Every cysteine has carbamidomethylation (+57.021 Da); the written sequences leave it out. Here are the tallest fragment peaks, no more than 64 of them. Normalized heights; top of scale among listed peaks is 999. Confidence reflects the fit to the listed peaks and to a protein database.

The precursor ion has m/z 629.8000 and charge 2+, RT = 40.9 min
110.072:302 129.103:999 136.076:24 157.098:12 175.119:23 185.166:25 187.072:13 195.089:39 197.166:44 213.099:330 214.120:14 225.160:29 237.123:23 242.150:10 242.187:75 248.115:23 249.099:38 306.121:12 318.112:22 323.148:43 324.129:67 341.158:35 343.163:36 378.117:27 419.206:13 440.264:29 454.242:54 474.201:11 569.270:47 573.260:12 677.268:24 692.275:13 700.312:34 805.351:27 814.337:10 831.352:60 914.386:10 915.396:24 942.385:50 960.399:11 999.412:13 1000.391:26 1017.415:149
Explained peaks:
213.099 y2
341.158 y3
454.242 y4
569.270 y5
700.312 y6
831.352 y7
960.399 y8
1017.415 y9
573.260 y10²⁺
242.187 b2
195.089 y2-H2O
323.148 y3-H2O
324.129 y3-NH3
942.385 y8-H2O
999.412 y9-H2O
1000.391 y9-NH3
225.160 b2-NH3
187.072 int. GE
242.150 int. LQ
318.112 int. GEM
378.117 int. MMD
110.072 imm(H)
Suggested sequence: LKGEMMDLQHG, high
Modified residues: none
Molecular formula: C52H87N15O17S2
Mass error: +0.7 ppm
Matched intensity: 50%
Order not fixed by the main ion series: H10-G11

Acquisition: The sample derives from Homo sapiens. The experiment used HCD for fragmentation.